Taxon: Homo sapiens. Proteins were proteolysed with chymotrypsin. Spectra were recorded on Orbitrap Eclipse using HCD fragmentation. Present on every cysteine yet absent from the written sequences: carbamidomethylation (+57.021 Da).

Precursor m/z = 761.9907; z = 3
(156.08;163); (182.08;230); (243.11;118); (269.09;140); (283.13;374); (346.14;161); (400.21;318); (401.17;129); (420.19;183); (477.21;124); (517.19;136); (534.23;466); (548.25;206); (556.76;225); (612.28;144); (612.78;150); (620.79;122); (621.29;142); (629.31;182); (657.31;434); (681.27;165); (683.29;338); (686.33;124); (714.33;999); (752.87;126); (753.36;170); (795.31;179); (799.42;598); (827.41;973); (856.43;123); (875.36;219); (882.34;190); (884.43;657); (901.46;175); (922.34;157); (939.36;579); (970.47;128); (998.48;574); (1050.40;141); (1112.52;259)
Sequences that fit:
* GNSRGGGAGLGNNQGSNMGGGM[+15.9949]NFG (50%)
* GNSRGGGAGLGNNQGSNM[+15.9949]GGGMNFG (35%)
The fragments leave the site open.
Neutral mass: 2282.950 Da
Peak assignments for the first candidate: 243.11 [internal NQ], 420.19 [y_4-CH4SO], 477.21 [y_5-CH4SO], 534.23 [y_6-CH4SO], 548.25 [b_13-NH3²⁺], 556.76 [b_13²⁺], 612.28 [b_14-NH3²⁺], 612.78 [b_14-NH3²⁺ 13C], 620.79 [b_14²⁺], 621.29 [b_14²⁺ 13C], 629.31 [a_8], 657.31 [b_8], 686.33 [a_9], 714.33 [b_9], 799.42 [a_10], 827.41 [b_10], 856.43 [a_11], 884.43 [b_11], 998.48 [b_12], 1112.52 [b_13]